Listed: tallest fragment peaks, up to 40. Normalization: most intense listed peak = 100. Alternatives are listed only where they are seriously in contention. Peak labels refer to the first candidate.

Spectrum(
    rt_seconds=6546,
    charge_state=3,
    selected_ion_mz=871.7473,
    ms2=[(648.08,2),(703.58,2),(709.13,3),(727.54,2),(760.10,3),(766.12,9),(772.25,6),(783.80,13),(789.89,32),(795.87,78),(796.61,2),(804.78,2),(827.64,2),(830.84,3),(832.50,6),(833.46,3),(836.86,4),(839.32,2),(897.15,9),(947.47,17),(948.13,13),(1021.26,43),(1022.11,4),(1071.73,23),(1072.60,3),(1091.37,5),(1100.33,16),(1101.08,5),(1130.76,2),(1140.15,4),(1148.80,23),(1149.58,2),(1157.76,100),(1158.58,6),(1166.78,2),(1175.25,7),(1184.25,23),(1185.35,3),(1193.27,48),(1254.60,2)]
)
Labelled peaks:
832.50	y13^2+
897.15	y14^2+
947.47	y15^2+
1021.26	y16^2+
1071.73	y17^2+
1100.33	y18^2+
1157.76	y19^2+
1193.27	y20^2+
795.87	y20^3+
1184.25	y20-18^2+
Plausible peptides:
1) DLAN(+0.98)GTFTEQEIQEFVDHFIMK, more likely than not
Neutral mass: 2612.220 Da

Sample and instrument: Stool protein extracted with SDS/urea buffer; day 0 light sample spiked 1:1 into each 15N-labelled sample; in-solution trypsin digestion; LC-MS/MS on LTQ Orbitrap Elite. Sample details: organism: Mus musculus gut microbiota; material: stool; treatment: 15N-labelled diet; mixture: labelled sample plus unlabelled day 0 reference. The enzyme used for digestion was trypsin. Fragment spectra were generated by CID and measured on LTQ Orbitrap Elite. Low-resolution MS/MS; allow 0.5 m/z on fragment masses.